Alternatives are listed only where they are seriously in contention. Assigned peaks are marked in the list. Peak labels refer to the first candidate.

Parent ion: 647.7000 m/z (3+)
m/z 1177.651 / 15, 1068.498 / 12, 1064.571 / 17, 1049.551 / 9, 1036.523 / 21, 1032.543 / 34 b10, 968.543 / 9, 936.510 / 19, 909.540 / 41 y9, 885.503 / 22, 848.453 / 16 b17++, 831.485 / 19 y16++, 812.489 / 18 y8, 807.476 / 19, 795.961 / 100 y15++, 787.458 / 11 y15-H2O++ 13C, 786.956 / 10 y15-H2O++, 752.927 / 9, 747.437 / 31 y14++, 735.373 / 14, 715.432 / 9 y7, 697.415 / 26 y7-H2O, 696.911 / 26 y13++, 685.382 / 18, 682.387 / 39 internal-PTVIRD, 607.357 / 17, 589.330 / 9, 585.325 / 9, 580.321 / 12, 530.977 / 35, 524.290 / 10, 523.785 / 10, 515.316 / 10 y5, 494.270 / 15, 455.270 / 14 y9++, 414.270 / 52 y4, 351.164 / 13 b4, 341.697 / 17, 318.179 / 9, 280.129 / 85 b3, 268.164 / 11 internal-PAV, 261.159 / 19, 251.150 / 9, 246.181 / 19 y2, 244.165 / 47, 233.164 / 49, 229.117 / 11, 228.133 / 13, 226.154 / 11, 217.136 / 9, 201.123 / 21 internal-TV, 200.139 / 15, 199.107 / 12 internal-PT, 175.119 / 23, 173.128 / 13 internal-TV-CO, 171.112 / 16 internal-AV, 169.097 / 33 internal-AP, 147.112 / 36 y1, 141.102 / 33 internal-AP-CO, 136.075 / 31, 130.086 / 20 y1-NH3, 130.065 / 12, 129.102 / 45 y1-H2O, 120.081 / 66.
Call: [Gln->pyro-Glu]-QAPAPTVIRDPPSITPAVK
Est. probability: 0.90
Not ruled out: nothing close
PTMs: cyclisation to pyroglutamate on the N-terminus; Calculated monoisotopic mass: 1940.0731 Da; Precursor mass error: +2.6 ppm; Backbone bonds with an ion: 11 of 18; Organism: Homo sapiens; Stretches of unproven order: Q1-P3, V7-D10, S13-I14, P16-A17

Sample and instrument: Sample organism: Homo sapiens. Recorded for this sample: run type: fraction series; strain: HEK293; material: cells; dose: 1 mg peptide; fraction: 06. The sample was digested using trypsin. The fragments were produced by HCD.